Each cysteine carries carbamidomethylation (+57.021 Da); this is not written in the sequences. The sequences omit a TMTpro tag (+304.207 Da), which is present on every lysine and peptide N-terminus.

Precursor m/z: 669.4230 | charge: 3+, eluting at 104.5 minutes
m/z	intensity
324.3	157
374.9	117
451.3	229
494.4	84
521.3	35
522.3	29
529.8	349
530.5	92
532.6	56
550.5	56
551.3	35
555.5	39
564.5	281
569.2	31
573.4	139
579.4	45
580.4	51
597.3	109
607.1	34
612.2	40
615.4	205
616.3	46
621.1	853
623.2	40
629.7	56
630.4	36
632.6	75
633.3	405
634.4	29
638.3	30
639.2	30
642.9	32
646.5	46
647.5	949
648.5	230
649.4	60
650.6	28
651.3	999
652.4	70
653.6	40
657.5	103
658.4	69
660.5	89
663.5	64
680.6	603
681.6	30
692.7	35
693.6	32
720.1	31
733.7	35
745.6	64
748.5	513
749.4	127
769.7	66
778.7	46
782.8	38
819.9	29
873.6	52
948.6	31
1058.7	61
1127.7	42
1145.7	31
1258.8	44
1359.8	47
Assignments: y1 +K 451.3 | y2 +V 550.5 | y3 +P 647.5 | y3^2+ 324.3 | y4 +T 748.5 | y4^2+ 374.9 | y6 +SI 948.6 | b3 +ITI 632.6 | b4 +L 745.6 | b5 +Q 873.6 | b6^2+ +N 494.4 | b7 +A 1058.7 | b7^2+ 529.8 | b8 +S 1145.7 | b8^2+ 573.4 | b9 +I 1258.8 | b10 +T 1359.8 | b10^2+ 680.6 | b12^2+ +PV 778.7 | b3-NH3 615.4 | b8-H2O 1127.7 | b8-H2O^2+ 564.5 | b9-H2O^2+ 621.1 | b3-NH3 M+1 616.3 | y3 M+1 648.5 | y4 M+1 749.4
Leading candidate: ITILQNASITPVK (high)
Formula: C79[13C]14H162N18[15N]4O25
Error: +1.9 ppm
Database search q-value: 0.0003
Protein: Filamin A interacting protein 1-like (Filip1l, D4A900)
Residues: 944-956
Residues whose order the peaks leave open: I1-I3

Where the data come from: Biological source: Rattus norvegicus. Sample details: strain: Sprague Dawley; material: supraoptic nucleus (neuronal cell bodies); group: treatments mixed within TMT plex: control and 48 h water deprivation; fraction: 12. Cleaved with trypsin. The measurements used Orbitrap Fusion Lumos as the mass spectrometer and CID for fragmentation. Fragment m/z values are accurate only to about 0.5.